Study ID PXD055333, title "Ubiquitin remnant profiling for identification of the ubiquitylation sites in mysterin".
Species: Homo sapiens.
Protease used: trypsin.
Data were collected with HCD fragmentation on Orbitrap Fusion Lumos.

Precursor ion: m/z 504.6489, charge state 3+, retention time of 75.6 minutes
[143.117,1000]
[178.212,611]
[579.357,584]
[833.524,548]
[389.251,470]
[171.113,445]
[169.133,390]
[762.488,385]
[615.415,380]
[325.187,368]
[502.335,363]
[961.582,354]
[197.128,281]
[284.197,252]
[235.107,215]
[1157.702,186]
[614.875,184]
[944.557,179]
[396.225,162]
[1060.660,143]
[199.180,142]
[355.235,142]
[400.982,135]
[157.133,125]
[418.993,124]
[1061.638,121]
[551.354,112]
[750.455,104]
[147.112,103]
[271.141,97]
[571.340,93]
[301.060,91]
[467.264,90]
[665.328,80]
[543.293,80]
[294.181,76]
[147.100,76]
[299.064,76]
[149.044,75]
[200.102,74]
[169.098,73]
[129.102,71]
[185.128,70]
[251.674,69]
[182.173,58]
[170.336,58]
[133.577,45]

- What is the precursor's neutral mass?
  The calculation (m/z − 1.00728) × 3 returns 1510.925 Da.

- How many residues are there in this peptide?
  13 amino acid residues.

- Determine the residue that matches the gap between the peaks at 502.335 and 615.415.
  The gap is 113.080, which matches leucine or isoleucine (L/I), residue mass 113.084.

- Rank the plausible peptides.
  AVIAPVQAFLLK(gg)K
ID confidence: secure

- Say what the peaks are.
  143.12 -> a2; 579.36 -> y9++; 833.52 -> y6; 389.25 -> y2; 171.11 -> b2; 169.13 -> int PV-CO; 762.49 -> y5; 615.42 -> y4; 325.19 -> int PVQ; 502.34 -> y3; 961.58 -> y7; 197.13 -> int PV; 284.20 -> b3; 1157.70 -> y9; 614.88 -> y10++; 944.56 -> y7-NH3; 396.23 -> int APVQ; 1060.66 -> y8; 355.24 -> b4; 157.13 -> int IA-CO; 551.35 -> b6; 750.46 -> b8; 147.11 -> y1; 543.29 -> int PVQAF; 200.10 -> int QA; 169.10 -> int AP; 129.10 -> y1-H2O; 185.13 -> int IA; 251.67 -> y3++